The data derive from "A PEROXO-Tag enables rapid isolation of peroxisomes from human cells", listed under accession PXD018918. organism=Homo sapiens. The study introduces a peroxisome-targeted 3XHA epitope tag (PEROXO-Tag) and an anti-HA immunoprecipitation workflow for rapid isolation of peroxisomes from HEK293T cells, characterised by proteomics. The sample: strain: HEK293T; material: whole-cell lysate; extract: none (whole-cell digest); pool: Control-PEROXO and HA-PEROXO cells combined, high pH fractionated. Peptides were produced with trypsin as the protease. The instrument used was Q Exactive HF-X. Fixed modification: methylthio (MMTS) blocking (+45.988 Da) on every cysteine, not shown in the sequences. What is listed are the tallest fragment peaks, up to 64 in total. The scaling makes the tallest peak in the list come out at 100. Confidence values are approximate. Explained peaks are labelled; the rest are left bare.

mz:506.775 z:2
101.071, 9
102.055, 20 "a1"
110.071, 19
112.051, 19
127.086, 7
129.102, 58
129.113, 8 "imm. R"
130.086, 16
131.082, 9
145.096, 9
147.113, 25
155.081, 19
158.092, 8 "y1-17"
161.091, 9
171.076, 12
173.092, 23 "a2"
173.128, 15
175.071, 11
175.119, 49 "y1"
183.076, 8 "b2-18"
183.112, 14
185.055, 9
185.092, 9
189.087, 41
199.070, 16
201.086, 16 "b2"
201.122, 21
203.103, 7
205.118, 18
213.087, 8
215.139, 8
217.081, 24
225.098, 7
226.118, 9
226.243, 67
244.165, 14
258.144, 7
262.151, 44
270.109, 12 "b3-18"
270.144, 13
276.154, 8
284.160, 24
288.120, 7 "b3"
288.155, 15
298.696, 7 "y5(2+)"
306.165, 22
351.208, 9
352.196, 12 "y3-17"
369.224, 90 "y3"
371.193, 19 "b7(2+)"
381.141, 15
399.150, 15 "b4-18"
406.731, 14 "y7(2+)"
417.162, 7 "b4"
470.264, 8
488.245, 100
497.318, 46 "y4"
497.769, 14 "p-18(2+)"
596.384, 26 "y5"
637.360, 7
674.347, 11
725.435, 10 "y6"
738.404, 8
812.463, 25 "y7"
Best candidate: EASEVKPPR
Confidence: 99%
Formula: C43H73N13O15 | Matched intensity: 35% | Source protein: Lysine-specific histone demethylase 1A (KDM1A, O60341) | Measured neutral mass: 1011.535 Da